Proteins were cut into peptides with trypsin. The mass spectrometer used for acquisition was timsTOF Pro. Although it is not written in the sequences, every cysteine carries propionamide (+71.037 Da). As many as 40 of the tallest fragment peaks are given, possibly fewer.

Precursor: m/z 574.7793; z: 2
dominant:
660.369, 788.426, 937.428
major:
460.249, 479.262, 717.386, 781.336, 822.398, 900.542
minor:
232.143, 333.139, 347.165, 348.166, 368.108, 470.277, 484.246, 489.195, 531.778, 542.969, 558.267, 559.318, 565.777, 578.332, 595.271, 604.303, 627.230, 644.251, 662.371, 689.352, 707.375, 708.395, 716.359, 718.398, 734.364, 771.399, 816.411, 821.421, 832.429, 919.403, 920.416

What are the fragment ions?
232.143 → y2 +GR
347.165 → y3 +D
460.249 → y4 +I
559.318 → y5 +V
660.369 → y6 +T
788.426 → y7 +Q
489.195 → b3 +CWQ
771.399 → y7-NH3
333.139 → a2
565.777 → precursor-H2O 2+

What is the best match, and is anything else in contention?
CWQTVIDGR, probability 0.99

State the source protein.
Fibrillin-1 (FBN1, P35555), residues 853 to 861.

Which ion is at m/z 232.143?
m/z 232.143 is identified as y2, representing the last 2 residues (GR), charge 1+.

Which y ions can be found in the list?
y2, y3, y4, y5, y6 and y7.